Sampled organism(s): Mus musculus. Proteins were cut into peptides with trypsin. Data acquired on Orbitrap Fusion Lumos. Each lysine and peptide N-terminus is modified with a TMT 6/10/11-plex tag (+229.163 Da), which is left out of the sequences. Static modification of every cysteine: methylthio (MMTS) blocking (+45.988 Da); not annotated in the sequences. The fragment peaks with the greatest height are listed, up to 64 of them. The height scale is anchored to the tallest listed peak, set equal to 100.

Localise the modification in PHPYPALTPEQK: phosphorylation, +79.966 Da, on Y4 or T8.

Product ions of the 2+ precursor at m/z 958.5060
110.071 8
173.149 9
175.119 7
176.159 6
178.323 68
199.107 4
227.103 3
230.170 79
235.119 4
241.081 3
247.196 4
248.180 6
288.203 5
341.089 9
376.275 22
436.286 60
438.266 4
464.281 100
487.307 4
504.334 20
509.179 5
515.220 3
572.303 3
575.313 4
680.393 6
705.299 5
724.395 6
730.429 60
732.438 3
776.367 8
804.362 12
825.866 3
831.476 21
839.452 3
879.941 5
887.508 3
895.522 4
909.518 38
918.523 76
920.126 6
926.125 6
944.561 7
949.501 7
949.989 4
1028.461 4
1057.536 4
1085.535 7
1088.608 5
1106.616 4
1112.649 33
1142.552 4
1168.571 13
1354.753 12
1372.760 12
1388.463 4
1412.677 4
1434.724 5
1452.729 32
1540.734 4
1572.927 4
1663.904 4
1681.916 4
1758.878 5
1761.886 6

ion(s): b4 at 804.362, y5 at 831.476 and y8 at 1112.649 | fits: Y4 | does not fit: T8. The site is Y4, that is, PHPY[+79.9663]PALTPEQK.

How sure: secure, 99%
Ions assigned: 464.281 -> b2; 230.170 -> tag ion; 436.286 -> a2; 730.429 -> y4; 909.518 -> precursor-H3PO4++; 1112.649 -> y8; 1452.729 -> y10; 376.275 -> y1; 831.476 -> y5; 504.334 -> y2; 1168.571 -> b8-H2O; 804.362 -> b4; 341.089 -> internal-PY[+79.9663]; 776.367 -> a4; 110.071 -> immonium H; 1085.535 -> b7; 944.561 -> y6; 949.501 -> precursor-H2O++; 509.179 -> internal-PY[+79.9663]PA; 1434.724 -> y10-H2O; 487.307 -> y2-NH3; 1540.734 -> b11; 949.989 -> precursor-NH3++; 1057.536 -> a7; 1412.677 -> b10; 235.119 -> internal-HP; 199.107 -> internal-TP; 227.103 -> internal-PE